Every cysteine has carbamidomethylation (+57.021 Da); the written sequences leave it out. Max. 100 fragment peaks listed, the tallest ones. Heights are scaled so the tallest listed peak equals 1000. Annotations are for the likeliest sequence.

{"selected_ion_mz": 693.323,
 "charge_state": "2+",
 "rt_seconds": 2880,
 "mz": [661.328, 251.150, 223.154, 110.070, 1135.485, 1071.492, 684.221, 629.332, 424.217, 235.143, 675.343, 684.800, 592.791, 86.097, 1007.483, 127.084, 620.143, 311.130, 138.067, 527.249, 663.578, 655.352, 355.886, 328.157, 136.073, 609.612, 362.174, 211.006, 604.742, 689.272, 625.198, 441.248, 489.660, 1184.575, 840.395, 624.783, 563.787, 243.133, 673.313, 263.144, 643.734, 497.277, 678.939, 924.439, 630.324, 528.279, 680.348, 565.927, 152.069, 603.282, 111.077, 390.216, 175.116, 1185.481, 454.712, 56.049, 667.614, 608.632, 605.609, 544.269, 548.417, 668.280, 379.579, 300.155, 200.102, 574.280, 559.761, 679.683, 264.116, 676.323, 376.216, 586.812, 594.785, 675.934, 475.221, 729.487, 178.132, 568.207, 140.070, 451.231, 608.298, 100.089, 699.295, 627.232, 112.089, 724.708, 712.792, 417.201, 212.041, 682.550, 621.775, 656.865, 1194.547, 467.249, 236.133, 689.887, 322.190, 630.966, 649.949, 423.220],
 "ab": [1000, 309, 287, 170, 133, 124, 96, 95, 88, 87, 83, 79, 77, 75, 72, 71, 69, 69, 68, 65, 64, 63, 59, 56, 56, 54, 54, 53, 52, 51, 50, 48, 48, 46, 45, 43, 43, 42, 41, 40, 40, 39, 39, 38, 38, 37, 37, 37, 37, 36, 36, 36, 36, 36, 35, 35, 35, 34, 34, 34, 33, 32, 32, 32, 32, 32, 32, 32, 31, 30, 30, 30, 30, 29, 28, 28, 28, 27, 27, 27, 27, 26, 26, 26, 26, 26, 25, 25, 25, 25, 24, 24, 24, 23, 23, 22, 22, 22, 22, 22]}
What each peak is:
  86.10 imm. L/I
  110.07 imm. H
  136.07 imm. Y
  175.12 y1+
  223.15 a2+
  251.15 b2+
  322.19 y2+
  362.17 b3-H2O+
  592.79 y10-CH4SO++
  624.78 y10++
  655.35 y5+
  684.80 precursor-NH3++
  1071.49 y9-CH4SO+
  1135.49 y9+
  1184.58 y10-CH4SO+
Possible identities: {"HIEM(ox)GM(ox)YGIFR": "99%"}
Modified residues: oxidation on M4 and oxidation on M6 | Formula: C61H92N16O17S2 | Calculated monoisotopic mass: 1384.6268 Da | Explained intensity: 26% | Cleavages seen: 5 of 10 | Neutral mass: 1384.631 Da

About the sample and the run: Organism: Haloferax mediterranei ATCC 33500. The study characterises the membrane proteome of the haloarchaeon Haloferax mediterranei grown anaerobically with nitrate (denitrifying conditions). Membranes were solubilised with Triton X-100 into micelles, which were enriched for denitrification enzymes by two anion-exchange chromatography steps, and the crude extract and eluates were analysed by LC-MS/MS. Digestion enzyme: trypsin. Fragmented by CID.